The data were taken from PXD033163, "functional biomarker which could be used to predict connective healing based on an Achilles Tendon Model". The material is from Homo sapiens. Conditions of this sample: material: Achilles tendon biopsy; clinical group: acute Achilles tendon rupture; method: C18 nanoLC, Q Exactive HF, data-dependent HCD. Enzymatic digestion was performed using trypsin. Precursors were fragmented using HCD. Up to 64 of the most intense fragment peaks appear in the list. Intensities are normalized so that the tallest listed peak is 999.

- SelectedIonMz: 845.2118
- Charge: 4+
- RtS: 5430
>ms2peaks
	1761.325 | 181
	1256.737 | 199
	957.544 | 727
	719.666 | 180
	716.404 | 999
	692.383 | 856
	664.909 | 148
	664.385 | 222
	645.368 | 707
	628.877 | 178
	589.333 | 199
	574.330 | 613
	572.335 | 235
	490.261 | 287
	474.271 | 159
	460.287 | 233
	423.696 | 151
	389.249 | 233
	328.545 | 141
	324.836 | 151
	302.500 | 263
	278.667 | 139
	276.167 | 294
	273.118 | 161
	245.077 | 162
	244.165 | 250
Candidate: [Carbamidomethyl]-IREHVPQLLLLLTAGQSEDSYLQAANALTR
Confidence: 25%
Other contenders: IREH[Carbamidomethyl]VPQLLLLLTAGQSEDSYLQAANALTR - 10%; another sequence or form - 65%
The fragments leave the site open.
Observed mass: 3376.818 Da
Fragment assignments for the leading candidate: y2 276.167, y3 389.249, y4 460.287, y5 574.330, y6 645.368, y7 716.404, y9 957.544, b5 692.383, b9^2+ 572.335, b10 1256.737, b10^2+ 628.877, a5 664.385, internal ED 245.077, internal GQS 273.118